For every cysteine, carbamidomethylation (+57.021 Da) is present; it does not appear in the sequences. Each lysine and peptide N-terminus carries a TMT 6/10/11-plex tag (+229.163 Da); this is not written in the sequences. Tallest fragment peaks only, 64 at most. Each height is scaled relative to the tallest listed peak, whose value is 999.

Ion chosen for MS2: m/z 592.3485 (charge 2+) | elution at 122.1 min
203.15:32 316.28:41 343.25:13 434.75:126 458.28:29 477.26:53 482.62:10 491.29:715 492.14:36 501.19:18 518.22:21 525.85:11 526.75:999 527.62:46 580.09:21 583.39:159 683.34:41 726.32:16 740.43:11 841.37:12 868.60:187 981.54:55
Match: IDPQGQIAL
Confidence: firm, 99%
Elemental formula: C50[13C]4H91N12[15N]O16; Theoretical neutral mass: 1182.6811 Da; Precursor error: +1.1 ppm; Matched intensity: 21%; Cleavages seen: 6 of 8; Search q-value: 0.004; From protein: Uncharacterized protein (PAPYR_6508, A0ABQ8UHC5); Taxon: Paratrimastix pyriformis; Neutral mass: 1182.682 Da; Order taken from the database: P3-Q4, A8-L9
Peak identities: 868.60 b(6); 583.39 parent-H2O 2+; 981.54 b(7); 683.34 b(4); 316.28 y(3); 203.15 y(2); 458.28 b(2); 343.25 b(1); 740.43 b(5)

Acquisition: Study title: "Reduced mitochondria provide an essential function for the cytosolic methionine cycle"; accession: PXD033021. The sample derives from Paratrimastix pyriformis. The sample: material: cells; tmt channels: differential centrifugation subcellular fractions (LOPIT). Proteins were digested with trypsin. Precursors were fragmented using CID; instrument: Orbitrap Fusion. MS2 resolution: low (0.5 m/z tolerance).